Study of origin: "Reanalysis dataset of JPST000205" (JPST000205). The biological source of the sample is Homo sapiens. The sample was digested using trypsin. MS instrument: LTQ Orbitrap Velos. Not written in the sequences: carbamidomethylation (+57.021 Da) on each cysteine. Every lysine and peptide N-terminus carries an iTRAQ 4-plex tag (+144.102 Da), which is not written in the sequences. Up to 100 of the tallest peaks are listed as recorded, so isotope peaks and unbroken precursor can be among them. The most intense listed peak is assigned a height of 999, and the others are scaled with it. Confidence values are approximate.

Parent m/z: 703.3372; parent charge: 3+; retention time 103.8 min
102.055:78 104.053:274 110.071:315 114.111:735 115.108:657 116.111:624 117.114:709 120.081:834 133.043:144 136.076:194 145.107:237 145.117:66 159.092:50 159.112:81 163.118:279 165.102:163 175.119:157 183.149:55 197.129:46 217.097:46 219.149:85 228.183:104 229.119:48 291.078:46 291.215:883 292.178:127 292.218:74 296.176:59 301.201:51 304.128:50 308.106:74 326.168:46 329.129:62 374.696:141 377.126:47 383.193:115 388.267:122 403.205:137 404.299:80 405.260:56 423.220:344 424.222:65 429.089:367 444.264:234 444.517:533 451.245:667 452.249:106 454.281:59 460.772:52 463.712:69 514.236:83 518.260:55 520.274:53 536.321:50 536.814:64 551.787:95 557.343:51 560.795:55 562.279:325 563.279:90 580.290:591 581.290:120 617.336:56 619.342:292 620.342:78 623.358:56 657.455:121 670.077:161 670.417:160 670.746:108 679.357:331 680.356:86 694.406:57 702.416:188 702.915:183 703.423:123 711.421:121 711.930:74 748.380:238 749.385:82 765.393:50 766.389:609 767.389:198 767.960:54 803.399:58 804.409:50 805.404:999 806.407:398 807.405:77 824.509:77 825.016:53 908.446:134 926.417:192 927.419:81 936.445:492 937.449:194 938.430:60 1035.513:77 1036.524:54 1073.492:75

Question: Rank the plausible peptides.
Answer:
1) FMPVEGMVFCSVECK (prob. 99%)

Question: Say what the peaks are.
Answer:
  102.055 imm E
  104.053 imm M
  114.111 tag reporter
  115.108 tag reporter
  116.111 tag reporter
  117.114 tag reporter
  120.081 imm F
  133.043 imm C(cam)
  197.129 int PV
  229.119 int VE
  291.215 y1
  292.178 b1
  292.218 y1 M+1
  308.106 int FC
  374.696 y5-H2O^2
  383.193 int PVEG
  423.220 b2
  424.222 b2 M+1
  451.245 y2
  452.249 y2 M+1
  463.712 y6^2
  514.236 int PVEGM
  520.274 b3
  562.279 y3-H2O
  563.279 y3-H2O M+1
  580.290 y3
  581.290 y3 M+1
  619.342 b4
  620.342 b4 M+1
  679.357 y4
  680.356 y4 M+1
  748.380 b5
  749.385 b5 M+1
  766.389 y5
  767.389 y5 M+1
  805.404 b6
  806.407 b6 M+1
  807.405 b6 M+2
  908.446 a7
  926.417 y6
  927.419 y6 M+1
  936.445 b7
  937.449 b7 M+1
  1035.513 b8
  1036.524 b8 M+1
  1073.492 y7

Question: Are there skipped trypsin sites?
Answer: No.